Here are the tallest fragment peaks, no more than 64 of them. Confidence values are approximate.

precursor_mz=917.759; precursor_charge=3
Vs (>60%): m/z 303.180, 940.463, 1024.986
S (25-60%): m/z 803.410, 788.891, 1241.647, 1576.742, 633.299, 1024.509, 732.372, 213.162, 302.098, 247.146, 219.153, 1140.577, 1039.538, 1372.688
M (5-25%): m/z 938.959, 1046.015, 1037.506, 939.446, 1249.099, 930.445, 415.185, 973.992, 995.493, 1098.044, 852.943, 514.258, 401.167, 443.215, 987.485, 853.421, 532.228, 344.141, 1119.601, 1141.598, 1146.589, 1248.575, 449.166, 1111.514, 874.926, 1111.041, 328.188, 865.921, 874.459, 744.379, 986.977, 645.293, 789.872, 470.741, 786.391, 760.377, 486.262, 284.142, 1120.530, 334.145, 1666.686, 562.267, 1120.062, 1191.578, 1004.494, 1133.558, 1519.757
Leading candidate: VFLDNNPWVC[Carbamidomethyl]DC[Carbamidomethyl]HMADMVTWLK (prob. 0.60) or something unlisted (prob. 0.40)
Assigned peaks:
| m/z | ion |
|---|---|
| 247.146 | b2 |
| 219.153 | a2 |
| 874.459 | y7-H2O |
| 1666.686 | y13 |

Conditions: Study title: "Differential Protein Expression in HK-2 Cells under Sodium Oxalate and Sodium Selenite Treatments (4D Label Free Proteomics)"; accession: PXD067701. Sample source (organism): Homo sapiens. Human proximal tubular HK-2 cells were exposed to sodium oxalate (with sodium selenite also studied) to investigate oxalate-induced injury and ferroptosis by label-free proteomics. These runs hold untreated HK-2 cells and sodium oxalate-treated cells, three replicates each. Experimental condition: strain: HK-2; material: cells. The peptides come from proteins digested with trypsin. For these measurements the instrument was Q Exactive and fragmentation was done by HCD.